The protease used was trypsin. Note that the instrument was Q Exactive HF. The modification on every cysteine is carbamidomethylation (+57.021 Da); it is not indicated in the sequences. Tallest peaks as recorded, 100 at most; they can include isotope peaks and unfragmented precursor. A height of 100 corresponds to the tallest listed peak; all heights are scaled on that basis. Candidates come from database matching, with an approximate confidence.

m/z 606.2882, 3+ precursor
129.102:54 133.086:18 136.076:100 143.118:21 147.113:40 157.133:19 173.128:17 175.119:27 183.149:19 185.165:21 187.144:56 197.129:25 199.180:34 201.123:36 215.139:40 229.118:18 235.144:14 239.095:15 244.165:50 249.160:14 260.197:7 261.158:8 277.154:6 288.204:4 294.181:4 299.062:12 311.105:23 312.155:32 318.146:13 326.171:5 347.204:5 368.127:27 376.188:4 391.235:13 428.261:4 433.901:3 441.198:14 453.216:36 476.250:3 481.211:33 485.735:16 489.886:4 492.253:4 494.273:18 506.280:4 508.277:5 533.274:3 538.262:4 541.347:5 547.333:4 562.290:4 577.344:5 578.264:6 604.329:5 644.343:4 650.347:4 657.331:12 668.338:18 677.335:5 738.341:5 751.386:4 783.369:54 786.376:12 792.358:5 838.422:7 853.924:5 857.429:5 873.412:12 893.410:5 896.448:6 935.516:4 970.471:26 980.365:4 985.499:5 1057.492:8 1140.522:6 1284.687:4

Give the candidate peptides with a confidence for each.
YM[Oxidation]GIPVDEIDYNFPK
ID confidence: 0.99

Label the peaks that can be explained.
147.11 is y1 +K, 244.17 is y2 +P, 391.24 is y3 +F, 668.34 is y5 +YN, 783.37 is y6 +D, 896.45 is y7 +I, 1140.52 is y9 +DE, 311.11 is b2 +YM[Oxidation], 368.13 is b3 +G, 481.21 is b4 +I, 578.26 is b5 +P, 677.34 is b6 +V, 792.36 is b7 +D, 129.10 is y1-H2O, 453.22 is a4, 312.16 is internal-PVD, 318.15 is internal-M[Oxidation]GI, 441.20 is internal-PVDE, 136.08 is Imm-Y

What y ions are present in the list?
y1, y2, y3, y5, y6, y7 and y9.